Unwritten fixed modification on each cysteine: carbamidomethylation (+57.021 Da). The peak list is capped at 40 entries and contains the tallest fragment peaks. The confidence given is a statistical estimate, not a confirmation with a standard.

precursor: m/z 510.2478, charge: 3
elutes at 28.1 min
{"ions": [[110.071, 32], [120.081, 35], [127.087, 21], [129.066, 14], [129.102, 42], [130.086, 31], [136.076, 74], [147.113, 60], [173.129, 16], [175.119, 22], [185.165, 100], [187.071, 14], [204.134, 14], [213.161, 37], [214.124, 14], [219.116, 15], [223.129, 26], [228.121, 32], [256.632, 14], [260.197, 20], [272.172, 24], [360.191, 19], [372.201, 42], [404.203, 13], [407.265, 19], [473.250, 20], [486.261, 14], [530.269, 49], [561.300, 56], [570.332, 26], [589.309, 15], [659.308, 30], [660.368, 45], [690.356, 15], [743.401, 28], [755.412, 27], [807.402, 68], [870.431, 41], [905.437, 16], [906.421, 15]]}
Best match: RTNTGEDGQYFLK
P(correct): 90%
Elemental formula: C66H101N19O23; Bonds covered: 9 of 12; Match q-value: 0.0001; Neutral mass: 1527.722 Da
Peak annotations: 147.11 (y1), 260.20 (y2), 407.27 (y3), 204.13 (y3²⁺), 570.33 (y4), 755.41 (y6), 870.43 (y7), 372.20 (b3), 473.25 (b4), 530.27 (b5), 659.31 (b6), 129.10 (y1-H2O), 130.09 (y1-NH3), 228.12 (b4-H2O²⁺), 256.63 (b5-H2O²⁺), 187.07 (internal-GE), 120.08 (Imm-F), 136.08 (Imm-Y)

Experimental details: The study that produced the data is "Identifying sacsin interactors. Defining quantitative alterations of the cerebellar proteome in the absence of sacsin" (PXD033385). The study's record names Homo sapiens and Mus musculus. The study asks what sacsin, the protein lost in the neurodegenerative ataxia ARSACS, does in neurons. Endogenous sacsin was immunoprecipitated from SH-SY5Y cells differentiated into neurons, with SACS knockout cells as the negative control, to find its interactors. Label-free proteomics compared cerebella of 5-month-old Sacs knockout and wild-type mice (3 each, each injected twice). Sample details: strain: C57BL/6; material: cerebellum; genotype: wild type; extract: whole tissue lysate (8 M urea); method: Orbitrap Exploris 480. Enzymatic digestion was performed using trypsin. Fragmentation was done with HCD.